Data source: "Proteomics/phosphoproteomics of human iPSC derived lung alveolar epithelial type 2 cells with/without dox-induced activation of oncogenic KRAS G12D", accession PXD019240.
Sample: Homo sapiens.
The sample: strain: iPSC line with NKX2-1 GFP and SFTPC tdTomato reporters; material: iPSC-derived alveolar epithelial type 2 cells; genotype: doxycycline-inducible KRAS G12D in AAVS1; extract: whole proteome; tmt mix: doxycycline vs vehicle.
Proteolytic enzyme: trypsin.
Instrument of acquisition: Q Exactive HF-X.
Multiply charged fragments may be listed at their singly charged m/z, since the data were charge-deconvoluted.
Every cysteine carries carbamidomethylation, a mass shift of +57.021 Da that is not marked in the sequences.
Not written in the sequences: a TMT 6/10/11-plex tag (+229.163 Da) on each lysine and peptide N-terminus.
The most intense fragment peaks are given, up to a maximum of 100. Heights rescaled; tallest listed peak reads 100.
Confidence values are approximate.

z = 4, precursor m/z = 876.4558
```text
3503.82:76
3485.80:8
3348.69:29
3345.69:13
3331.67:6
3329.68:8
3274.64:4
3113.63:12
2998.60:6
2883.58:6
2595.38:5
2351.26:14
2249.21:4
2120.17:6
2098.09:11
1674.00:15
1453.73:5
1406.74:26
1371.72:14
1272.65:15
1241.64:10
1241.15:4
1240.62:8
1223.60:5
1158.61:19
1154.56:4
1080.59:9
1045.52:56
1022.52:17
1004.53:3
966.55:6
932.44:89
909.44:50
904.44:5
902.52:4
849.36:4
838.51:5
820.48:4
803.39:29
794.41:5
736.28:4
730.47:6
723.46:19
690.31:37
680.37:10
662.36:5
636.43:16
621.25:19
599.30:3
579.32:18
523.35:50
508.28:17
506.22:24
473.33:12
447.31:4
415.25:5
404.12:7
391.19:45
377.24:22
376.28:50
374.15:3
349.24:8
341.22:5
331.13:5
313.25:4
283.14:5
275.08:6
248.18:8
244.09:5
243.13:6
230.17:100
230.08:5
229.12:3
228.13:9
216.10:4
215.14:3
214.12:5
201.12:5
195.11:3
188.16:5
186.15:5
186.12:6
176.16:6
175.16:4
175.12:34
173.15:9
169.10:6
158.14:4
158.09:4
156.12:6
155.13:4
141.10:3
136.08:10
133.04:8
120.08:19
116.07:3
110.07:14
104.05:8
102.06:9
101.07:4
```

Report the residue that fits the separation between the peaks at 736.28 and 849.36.
Peak-to-peak difference 113.08; matches leucine or isoleucine (L/I), residue mass 113.08.

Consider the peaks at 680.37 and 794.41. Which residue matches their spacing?
Gap 114.04: asparagine (N), residue mass 114.04.

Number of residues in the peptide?
Length: 24 residues.

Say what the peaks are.
101.07 = Imm-Q; 102.06 = Imm-E; 104.05 = Imm-M; 120.08 = Imm-F; 158.09 = y1-NH3+; 175.12 = y1+; 230.17 = intact tag; 331.13 = internal-TND; 349.24 = a1+; 377.24 = b1+; 391.19 = y3+; 506.22 = y4+; 508.28 = b2+; 579.32 = b3+; 621.25 = y5+; 662.36 = b4-H2O+; 680.37 = b4+; 736.28 = y6+; 794.41 = b5+; 849.36 = y7+; 909.44 = b6+; 1022.52 = b7+; 1241.15 = y17++; 1406.74 = y10+; 2120.17 = y14+; 2249.21 = y15+

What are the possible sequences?
FMATNDLMTELQKDSIKLDDDSER
Estimated confidence: 99%

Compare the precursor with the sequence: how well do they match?
Calculated m/z 876.4558 implies an error of 0.0 ppm.

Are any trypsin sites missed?
The sequence shows 2: after K13 and K17.

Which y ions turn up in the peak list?
y1, y3, y4, y5, y6, y7, y10, y14, y15 and y17.

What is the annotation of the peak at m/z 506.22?
The ion y4+ gives the peak at m/z 506.22; it corresponds to the last 4 residues (DSER), charge 1+.